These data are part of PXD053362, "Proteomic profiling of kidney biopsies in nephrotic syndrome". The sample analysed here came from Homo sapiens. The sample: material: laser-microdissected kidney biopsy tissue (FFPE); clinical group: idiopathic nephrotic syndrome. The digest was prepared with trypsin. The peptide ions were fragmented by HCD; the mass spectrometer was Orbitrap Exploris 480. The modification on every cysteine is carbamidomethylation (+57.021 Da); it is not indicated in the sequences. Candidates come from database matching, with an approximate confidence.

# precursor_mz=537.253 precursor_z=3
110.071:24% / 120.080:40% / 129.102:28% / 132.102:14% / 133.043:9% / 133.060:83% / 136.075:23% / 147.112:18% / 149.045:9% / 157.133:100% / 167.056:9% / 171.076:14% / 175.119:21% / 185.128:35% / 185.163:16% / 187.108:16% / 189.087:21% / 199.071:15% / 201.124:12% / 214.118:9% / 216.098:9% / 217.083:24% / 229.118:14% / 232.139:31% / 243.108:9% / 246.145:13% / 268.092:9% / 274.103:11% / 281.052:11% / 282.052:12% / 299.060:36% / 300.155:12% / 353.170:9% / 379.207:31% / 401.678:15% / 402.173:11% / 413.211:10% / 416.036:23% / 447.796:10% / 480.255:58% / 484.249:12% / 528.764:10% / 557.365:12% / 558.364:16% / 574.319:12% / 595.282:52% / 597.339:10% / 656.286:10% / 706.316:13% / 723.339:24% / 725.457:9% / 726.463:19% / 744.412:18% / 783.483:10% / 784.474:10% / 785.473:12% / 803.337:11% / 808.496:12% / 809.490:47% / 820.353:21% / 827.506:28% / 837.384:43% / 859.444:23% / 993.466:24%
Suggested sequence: ALDTSEGVNQDTFGR
ID confidence: confident, 99%
Monoisotopic mass: 1608.7380 Da
Share of listed intensity explained: 40%
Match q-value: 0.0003
Measured neutral mass: 1608.737 Da
Termini: one end was not made by the enzyme
Order not shown by the fragments: A1-L2, T4-E6, G7-V8
Annotation:
157.133	a2
480.255	y4
595.282	y5
837.384	y7
120.080	F immonium
185.128	b2
379.207	y3
232.139	y2
723.339	y6
993.466	y9
820.353	y7-NH3
175.119	y1
706.316	y6-NH3
300.155	b3
274.103	int. SEG
656.286	b7-H2O
353.170	y6-H2O^2